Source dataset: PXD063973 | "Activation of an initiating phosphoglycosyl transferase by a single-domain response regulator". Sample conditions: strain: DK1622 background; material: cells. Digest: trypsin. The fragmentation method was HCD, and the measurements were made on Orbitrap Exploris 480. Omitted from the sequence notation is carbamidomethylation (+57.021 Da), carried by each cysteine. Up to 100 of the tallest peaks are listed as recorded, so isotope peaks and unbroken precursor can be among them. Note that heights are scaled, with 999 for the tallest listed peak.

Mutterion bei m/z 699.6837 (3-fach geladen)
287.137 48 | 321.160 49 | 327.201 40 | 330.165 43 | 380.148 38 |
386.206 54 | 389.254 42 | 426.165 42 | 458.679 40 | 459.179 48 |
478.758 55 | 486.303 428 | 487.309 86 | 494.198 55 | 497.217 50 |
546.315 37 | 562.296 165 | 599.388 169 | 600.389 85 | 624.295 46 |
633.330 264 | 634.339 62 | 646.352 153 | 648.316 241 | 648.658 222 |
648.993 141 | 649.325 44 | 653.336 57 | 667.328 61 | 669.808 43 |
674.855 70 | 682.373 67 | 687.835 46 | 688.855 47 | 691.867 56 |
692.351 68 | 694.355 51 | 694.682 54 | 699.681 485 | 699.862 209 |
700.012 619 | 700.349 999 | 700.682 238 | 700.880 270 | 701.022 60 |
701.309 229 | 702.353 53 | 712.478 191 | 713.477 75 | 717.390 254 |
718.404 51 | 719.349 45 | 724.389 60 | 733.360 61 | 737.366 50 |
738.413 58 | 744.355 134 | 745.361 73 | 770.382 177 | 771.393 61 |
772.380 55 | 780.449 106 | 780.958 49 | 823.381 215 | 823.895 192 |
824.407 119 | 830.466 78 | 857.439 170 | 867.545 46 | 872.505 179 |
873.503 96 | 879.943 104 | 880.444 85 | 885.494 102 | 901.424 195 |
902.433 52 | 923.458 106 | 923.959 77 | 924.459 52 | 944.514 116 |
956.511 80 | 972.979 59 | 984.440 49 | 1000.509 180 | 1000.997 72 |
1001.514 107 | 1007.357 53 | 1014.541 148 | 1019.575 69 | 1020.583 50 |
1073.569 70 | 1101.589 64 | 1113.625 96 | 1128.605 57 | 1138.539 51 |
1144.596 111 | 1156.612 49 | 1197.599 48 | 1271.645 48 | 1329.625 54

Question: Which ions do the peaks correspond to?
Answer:
562.296,y6
633.330,y7 +A
770.382,y8 +H
901.424,y9 +M
1000.509,y10 +V
687.835,y13++ +CTL
737.366,y14++ +V
823.381,y16++ +GD
879.943,y17++ +L
923.458,y18++ +S
648.316,y19+++ +P
667.328,y20+++ +G
624.295,b7
984.440,b10 +VCT
386.206,y4-H2O
1197.599,y12-NH3
321.160,b4-H2O
699.681,parent+++
634.339,y7 iso1
700.012,parent+++ iso1
700.349,parent+++ iso2
700.682,parent+++ iso3
880.444,y17++ iso1
902.433,y9 iso1
923.959,y18++ iso1
924.459,y18++ iso2
1001.514,y10 iso1

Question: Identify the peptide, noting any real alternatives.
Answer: PGPSLGDVCTLVMHAASASAR (confidence 90%)